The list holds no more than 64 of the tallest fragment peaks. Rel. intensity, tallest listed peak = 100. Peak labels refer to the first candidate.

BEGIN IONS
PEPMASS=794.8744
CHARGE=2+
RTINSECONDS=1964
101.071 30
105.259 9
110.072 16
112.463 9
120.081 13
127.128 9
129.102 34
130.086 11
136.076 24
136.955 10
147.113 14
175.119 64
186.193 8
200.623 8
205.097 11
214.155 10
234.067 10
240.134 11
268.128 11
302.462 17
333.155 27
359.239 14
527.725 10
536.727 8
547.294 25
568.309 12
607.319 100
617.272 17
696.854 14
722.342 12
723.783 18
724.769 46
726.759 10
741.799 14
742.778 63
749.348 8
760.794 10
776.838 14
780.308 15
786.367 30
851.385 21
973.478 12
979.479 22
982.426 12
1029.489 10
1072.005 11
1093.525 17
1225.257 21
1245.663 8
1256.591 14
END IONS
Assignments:
y1: 175.119
y5: 607.319
y6: 722.342
y7: 851.385
y8: 979.479
y9: 1093.525
y10: 1256.591
b2: 205.097
b3: 333.155
b8: 982.426
immonium Q: 101.071
immonium F: 120.081
immonium Y: 136.076
Sequence: FGQYNKEDPTSFR, 0.99
PTMs: none
Elemental formula: C71H101N19O23
Precursor mass error: +1.6 ppm
Intensity explained: 39%
Bonds covered: 8 of 12
Source protein: Protein transport protein Sec23B (SEC23B, Q15437)
Organism: Homo sapiens

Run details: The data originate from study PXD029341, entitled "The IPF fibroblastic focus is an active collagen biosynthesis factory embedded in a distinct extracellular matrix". Sample organism: Homo sapiens. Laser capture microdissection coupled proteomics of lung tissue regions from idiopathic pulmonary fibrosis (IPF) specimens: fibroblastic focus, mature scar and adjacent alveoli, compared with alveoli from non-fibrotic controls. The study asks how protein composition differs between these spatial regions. Proteins were cut into peptides with trypsin. For these measurements the instrument was Q Exactive HF and fragmentation was done by HCD.